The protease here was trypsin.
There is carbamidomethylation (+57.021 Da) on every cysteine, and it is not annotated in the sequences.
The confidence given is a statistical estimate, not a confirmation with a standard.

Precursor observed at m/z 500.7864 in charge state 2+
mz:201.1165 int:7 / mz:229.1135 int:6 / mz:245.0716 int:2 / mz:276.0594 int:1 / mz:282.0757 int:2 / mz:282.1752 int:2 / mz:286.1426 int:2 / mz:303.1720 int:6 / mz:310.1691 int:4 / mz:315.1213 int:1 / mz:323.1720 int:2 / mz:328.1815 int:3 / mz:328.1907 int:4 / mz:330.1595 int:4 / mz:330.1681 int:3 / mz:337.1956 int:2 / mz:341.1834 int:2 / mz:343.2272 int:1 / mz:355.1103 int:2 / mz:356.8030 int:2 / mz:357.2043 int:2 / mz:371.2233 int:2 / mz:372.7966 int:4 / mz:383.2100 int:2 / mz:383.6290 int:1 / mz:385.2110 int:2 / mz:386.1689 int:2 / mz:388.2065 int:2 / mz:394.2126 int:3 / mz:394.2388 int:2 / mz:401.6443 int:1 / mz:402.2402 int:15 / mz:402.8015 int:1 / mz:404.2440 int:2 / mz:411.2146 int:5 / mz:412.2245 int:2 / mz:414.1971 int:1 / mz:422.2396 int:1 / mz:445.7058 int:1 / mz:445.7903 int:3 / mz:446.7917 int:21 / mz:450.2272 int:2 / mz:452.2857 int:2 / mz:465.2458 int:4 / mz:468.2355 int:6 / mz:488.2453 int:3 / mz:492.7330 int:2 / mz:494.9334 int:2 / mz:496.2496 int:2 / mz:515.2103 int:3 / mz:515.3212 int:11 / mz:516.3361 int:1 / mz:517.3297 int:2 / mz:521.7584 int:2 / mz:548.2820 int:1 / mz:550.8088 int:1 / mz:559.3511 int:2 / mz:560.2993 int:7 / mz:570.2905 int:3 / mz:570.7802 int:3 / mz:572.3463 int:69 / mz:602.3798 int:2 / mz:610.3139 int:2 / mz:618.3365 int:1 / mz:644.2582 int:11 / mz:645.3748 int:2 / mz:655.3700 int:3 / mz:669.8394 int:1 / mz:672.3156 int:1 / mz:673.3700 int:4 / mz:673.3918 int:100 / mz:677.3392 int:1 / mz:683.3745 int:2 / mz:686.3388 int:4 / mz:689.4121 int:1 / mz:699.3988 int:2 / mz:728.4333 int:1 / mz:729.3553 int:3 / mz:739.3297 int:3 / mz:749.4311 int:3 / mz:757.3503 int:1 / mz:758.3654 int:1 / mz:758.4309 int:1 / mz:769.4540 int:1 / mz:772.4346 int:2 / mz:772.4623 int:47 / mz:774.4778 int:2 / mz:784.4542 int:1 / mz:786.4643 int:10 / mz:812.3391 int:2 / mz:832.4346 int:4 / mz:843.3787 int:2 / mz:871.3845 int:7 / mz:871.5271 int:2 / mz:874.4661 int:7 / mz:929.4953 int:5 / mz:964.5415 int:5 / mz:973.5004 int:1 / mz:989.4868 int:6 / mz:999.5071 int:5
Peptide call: DIVTGIVQR
Match confidence: 80%
Competing matches: EVVTGIVQR [10%]
The evidence is split between these peptides.
Peak annotations under the best match: 229.1135: b2; 286.1426: y2-NH3; 303.1720: y2; 310.1691: b3-H2O; 328.1907: b3; 337.1956: y6^2; 371.2233: internal IVTG; 385.2110: y3-NH3; 402.2402: y3; 411.2146: b4-H2O; 468.2355: b5-H2O; 515.3212: y4; 572.3463: y5; 655.3700: y6-H2O; 673.3918: y6; 772.4623: y7